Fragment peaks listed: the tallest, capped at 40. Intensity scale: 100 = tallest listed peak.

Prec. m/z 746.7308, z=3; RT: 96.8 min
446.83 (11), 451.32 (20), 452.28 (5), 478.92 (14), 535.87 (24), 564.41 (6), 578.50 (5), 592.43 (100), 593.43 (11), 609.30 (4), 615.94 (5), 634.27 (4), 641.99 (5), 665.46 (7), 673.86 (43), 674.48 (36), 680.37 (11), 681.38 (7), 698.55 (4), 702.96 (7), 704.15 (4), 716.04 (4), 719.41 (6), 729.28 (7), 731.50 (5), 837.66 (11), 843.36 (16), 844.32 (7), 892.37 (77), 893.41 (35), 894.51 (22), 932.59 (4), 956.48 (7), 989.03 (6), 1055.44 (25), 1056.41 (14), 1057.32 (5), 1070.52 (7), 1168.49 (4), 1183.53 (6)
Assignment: [TMTpro]-DLFYINLYPDYAAISR (confidence 0.90)
Elemental formula: C100[13C]7H157N21[15N]2O29
Error: +0.6 ppm
Bond coverage: 7 of 15
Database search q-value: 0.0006
Source protein: Glutamate receptor ionotropic, kainate 1 (GRIK1, P39086)
Residues: 144-159
Organism: Homo sapiens
Neutral mass: 2237.171 Da
Residues whose order the peaks leave open: D1-Y4, P9-A13, S15-R16
Fragment assignments:
y8: 892.37
y8++: 446.83
y9: 1055.44
y10: 1168.49
y11++: 641.99
y12++: 698.55
b4: 843.36
b5: 956.48
b5++: 478.92
b6: 1070.52
b6++: 535.87
b7: 1183.53
b7++: 592.43
b8++: 673.86
b13++: 932.59
b14++: 989.03
b3 or y6: 680.37
y8 isotope: 893.41
y9 isotope: 1056.41

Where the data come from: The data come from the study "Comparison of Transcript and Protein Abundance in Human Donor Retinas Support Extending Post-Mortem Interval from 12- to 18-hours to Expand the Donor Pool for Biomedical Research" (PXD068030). Organism(s): Homo sapiens. Protease: trypsin. Precursors were fragmented using CID; instrument: Orbitrap Eclipse. Fragment masses are of low resolution, good to about 0.5 m/z.